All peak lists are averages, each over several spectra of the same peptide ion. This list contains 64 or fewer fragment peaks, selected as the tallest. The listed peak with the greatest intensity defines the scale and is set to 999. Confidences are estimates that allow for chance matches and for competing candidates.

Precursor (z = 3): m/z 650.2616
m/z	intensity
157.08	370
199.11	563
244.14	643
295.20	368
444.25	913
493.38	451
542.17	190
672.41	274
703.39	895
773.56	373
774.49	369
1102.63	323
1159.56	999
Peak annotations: 703.39 y5; 773.56 y14++; 244.14 b2 +NE; 295.20 b6++; 157.08 y1-H2O; 493.38 y8-H2O++; 444.25 b4-NH3
Peptide matches:
  NEC(+57.02)GGAHGYDNAFFSM(+15.99)R	90%
PTMs: carbamidomethylation on C3 and oxidation on M16 | Elemental formula: C81H113N25O28S2 | Monoisotopic mass: 1947.7628 Da | Share of listed intensity explained: 60% | Order not shown by the fragments: N1-E2, G4-A6, H7-A12, F13-R17

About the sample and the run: The sample derives from Zea mays. Fragmented by HCD. The fragment scans are low resolution (about ±0.5 m/z).